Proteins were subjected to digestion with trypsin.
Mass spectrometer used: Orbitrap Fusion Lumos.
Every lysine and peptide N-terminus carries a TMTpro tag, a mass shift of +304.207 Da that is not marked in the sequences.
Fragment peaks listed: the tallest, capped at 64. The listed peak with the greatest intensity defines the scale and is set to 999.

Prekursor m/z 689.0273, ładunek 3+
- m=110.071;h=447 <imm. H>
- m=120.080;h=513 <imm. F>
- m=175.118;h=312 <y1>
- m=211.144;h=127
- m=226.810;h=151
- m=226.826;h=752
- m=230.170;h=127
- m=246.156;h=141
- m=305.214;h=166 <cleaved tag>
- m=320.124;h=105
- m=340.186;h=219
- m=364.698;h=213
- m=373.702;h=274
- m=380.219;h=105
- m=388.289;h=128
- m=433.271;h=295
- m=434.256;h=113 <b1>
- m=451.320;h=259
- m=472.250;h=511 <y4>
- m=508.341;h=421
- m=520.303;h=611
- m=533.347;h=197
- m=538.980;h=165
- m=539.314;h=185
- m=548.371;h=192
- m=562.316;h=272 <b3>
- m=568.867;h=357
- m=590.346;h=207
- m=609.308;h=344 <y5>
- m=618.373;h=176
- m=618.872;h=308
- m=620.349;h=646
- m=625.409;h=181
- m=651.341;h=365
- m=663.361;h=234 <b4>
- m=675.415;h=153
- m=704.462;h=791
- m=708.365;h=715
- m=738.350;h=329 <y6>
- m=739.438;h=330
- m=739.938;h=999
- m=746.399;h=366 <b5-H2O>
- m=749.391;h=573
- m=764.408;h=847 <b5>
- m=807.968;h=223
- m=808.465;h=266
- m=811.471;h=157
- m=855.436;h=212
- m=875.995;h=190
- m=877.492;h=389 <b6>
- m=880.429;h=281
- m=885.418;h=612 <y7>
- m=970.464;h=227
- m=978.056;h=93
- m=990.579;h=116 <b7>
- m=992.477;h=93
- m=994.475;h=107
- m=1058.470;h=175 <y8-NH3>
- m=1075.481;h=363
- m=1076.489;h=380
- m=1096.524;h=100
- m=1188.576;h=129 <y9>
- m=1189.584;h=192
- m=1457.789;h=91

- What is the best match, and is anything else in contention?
  1) EGATTLLW[Trp->Kynurenin]FEHPAER, probable